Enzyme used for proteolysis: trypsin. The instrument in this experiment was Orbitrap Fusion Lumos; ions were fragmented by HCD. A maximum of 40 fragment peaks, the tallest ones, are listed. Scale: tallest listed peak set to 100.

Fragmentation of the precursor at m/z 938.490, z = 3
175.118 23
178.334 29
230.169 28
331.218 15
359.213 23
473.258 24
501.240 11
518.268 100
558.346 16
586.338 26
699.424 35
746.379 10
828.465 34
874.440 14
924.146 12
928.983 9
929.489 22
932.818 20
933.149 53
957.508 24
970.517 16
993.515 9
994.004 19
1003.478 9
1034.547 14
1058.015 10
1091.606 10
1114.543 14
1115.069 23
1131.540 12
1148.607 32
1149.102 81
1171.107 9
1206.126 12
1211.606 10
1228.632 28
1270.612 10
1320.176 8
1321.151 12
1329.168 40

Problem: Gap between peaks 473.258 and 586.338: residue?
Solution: Gap of 113.080 observed, consistent with residue mass 113.084 for leucine or isoleucine (L/I).

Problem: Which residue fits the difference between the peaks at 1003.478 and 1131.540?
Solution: The gap is 128.062, which matches glutamine (Q), residue mass 128.059.

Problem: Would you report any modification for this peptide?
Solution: Yes, as follows: a TMT 6/10/11-plex tag on the N-terminus.

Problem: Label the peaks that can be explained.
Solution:
m/z 175.12: y1+ +R
m/z 518.27: y4+ +NQT
m/z 746.38: y6+ +ID
m/z 874.44: y7+ +Q
m/z 1003.48: y8+ +E
m/z 1131.54: y9+ +Q
m/z 928.98: y16++
m/z 1058.02: y18++ +EE
m/z 1171.11: y20++ +LL
m/z 359.21: b1+ +(+229.16)-E
m/z 473.26: b2+ +N
m/z 586.34: b3+ +L
m/z 699.42: b4+ +L
m/z 828.47: b5+ +E
m/z 957.51: b6+ +E
m/z 970.52: b15++
m/z 1034.55: b16++ +Q
m/z 1148.61: b18++ +ID
m/z 1320.18: b21++ +NQT
m/z 501.24: y4-NH3+
m/z 1270.61: y10-NH3+
m/z 1211.61: b9-H2O+
m/z 331.22: a1+
m/z 558.35: a3+
m/z 932.82: p-NH3+++
m/z 230.17: whole tag
m/z 933.15: p-NH3+++ isotope
m/z 1149.10: b18++ isotope

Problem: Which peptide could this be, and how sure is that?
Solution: (+229.16)-ENLLEEQGSIALRQEQIDNQTR, probability 99%

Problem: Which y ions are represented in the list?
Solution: y1, y4, y6, y7, y8, y9, y16, y18 and y20.